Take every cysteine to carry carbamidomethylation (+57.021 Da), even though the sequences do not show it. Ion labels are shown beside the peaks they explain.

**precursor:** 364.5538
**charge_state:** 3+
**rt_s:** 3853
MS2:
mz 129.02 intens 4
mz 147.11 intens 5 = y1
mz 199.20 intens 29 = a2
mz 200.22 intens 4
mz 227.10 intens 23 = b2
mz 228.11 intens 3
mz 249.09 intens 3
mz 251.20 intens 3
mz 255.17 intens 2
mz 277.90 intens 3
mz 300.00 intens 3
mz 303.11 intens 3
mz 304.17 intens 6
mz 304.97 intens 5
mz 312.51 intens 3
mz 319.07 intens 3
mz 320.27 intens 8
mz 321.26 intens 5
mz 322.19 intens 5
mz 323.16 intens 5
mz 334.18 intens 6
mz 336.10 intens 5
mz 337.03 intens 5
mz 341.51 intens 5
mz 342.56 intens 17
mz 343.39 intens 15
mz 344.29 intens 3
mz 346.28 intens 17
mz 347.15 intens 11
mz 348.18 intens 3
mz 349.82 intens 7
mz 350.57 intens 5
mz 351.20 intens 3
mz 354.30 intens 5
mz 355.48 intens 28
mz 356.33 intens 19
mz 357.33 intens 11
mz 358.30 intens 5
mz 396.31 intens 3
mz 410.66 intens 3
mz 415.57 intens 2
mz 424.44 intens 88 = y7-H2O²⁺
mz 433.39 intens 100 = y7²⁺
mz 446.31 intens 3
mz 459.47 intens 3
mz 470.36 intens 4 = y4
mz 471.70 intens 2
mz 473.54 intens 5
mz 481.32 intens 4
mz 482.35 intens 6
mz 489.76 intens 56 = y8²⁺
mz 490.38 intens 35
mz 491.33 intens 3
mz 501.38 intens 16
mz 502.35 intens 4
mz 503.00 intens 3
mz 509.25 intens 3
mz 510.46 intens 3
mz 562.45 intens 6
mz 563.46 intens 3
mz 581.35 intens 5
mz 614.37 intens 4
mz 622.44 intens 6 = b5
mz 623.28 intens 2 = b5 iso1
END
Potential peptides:
#1 LLEEHLPLK: 0.99
Elemental formula: C51H86N12O14; Theoretical neutral mass: 1090.6386 Da; Mass error: +0.8 ppm; Matched intensity: 47%; Organism: Bacillus subtilis; Measured neutral mass: 1090.640 Da

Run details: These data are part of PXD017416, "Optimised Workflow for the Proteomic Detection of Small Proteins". The biological material was derived from Bacillus subtilis subsp. subtilis str. 168. Conditions of this sample: strain: 168 trp+; material: cells; extract: Lys-C digest; method: LTQ Orbitrap Elite, CID. Precursors were fragmented using CID. The fragment scans are low resolution (about ±0.5 m/z).